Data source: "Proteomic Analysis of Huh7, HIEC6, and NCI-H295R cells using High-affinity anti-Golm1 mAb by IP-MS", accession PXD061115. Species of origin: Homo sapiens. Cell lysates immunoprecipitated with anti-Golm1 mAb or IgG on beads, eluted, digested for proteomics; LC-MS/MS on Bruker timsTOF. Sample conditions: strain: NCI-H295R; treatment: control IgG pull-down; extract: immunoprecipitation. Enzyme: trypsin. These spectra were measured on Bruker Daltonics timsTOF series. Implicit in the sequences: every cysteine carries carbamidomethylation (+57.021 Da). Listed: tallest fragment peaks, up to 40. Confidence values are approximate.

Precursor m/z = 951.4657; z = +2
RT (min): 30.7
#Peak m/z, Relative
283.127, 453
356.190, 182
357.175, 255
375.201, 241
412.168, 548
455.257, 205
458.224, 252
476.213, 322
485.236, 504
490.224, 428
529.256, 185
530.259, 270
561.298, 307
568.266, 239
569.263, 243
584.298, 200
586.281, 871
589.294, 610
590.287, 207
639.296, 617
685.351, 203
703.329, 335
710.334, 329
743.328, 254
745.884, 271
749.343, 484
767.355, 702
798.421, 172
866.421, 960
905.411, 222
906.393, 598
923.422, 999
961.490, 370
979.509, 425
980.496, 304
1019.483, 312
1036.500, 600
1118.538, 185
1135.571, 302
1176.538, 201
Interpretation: INFDVNGYIVGANIETY
Estimated probability: 99%
PTMs: none
Mass error: -2.0 ppm
Share of listed intensity explained: 73%
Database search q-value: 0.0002
Protein match: Myosin-9 (MYH9, P35579)
Taxon: Homo sapiens
Specificity: one end was not made by the enzyme
Residues the ladder does not order: I1-F3, G7-Y8, N13-I14, T16-Y17
Explained peaks:
| m/z | ion |
|---|---|
| 283.13 | y2 |
| 356.19 | internal GANI |
| 357.18 | internal NIE |
| 375.20 | b3 |
| 412.17 | y3 |
| 458.22 | internal NIET |
| 476.21 | internal NFDV |
| 490.22 | b4 |
| 561.30 | a5 |
| 589.29 | b5 |
| 639.30 | y5 |
| 703.33 | b6 |
| 710.33 | y6 |
| 743.33 | b7-NH3 |
| 749.34 | y7-H2O |
| 767.36 | y7 |
| 866.42 | y8 |
| 905.41 | b8-H2O |
| 906.39 | b8-NH3 |
| 923.42 | b8 |
| 961.49 | y9-H2O |
| 979.51 | y9 |
| 1019.48 | b9-NH3 |
| 1036.50 | b9 |
| 1118.54 | b10-NH3 |
| 1135.57 | b10 |